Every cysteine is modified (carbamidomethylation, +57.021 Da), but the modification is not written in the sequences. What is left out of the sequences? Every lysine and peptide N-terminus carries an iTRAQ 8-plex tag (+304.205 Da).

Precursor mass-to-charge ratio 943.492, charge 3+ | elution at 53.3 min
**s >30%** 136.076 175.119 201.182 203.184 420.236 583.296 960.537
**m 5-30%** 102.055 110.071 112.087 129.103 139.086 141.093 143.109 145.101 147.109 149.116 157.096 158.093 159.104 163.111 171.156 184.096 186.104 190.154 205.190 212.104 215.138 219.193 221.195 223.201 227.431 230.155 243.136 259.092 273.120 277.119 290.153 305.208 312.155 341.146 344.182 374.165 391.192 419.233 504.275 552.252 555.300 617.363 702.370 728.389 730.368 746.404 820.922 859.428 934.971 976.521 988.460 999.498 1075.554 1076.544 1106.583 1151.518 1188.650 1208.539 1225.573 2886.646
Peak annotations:
- y1, 175.12
- y3, 391.19
- y4, 504.28
- y5, 617.36
- y6, 746.40
- y8, 960.54
- y9, 1075.55
- y10, 1188.65
- b1, 420.24
- b2, 583.30
- b3, 730.37
- b4, 859.43
- b5, 988.46
- b6, 1151.52
- b7, 1208.54
- b8^2, 820.92
- b10^2, 934.97
- b13^2, 1106.58
- y1-17, 158.09
- y2-17, 273.12
- y3-17, 374.17
- y6-18, 728.39
- y14-18^2, 976.52
- a2, 555.30
- a3, 702.37
- internal TI, 215.14
- internal IE, 243.14
- internal EE, 259.09
- internal FE, 277.12
- internal TIE, 344.18
- imm. E, 102.06
- imm. R-17, 112.09
- imm. Y, 136.08
ID: DYFEEYGKIDTIEIITDR [firm]
Modifications: only the fixed ones | Formula: C114[13C]14H198N28[15N]2O41 | Calculated mass: 2827.4741 Da | Matched intensity: 59% | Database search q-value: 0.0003 | Observed mass: 2827.454 Da | Order not shown by the fragments: T11-I12, T16-D17

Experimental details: The material is from Capra hircus. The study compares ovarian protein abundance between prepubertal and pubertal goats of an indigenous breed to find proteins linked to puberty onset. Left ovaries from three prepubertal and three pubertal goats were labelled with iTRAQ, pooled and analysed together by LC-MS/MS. The sample: strain: Anhui white goat; material: ovary; itraq mix: prepubertal and pubertal ovaries. Protease: trypsin. Spectrometer: Q Exactive HF.